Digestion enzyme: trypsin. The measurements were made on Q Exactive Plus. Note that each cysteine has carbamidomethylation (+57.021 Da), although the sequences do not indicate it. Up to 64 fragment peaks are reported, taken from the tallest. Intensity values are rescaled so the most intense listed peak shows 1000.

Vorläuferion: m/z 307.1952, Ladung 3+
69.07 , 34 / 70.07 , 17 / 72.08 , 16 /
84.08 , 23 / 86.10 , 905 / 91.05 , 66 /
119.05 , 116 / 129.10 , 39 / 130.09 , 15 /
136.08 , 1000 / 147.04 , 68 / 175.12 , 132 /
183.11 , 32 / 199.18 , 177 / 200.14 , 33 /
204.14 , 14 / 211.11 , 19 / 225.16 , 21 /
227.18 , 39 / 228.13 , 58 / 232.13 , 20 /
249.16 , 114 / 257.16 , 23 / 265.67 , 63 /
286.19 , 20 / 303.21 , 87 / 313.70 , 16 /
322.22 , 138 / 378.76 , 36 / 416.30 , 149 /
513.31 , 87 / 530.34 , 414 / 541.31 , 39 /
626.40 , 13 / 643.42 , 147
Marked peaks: 175.12 [y1 +R] | 303.21 [y2 +K] | 416.30 [y3 +I] | 530.34 [y4 +N] | 265.67 [y4^2+] | 643.42 [y5 +L] | 322.22 [y5^2+] | 378.76 [y6^2+ +I] | 286.19 [y2-NH3] | 200.14 [y3-NH3^2+] | 513.31 [y4-NH3] | 257.16 [y4-NH3^2+] | 626.40 [y5-NH3] | 313.70 [y5-NH3^2+] | 249.16 [a2] | 199.18 [IL-CO internal] | 227.18 [IL internal] | 228.13 [LN internal] | 84.08 [K-NH3 immonium] | 86.10 [L/I immonium] | 136.08 [Y immonium]
Proposed peptides: {"YILNIKR": 0.75, "YIINLKR": 0.20}
The I/L forms fit the peaks equally well.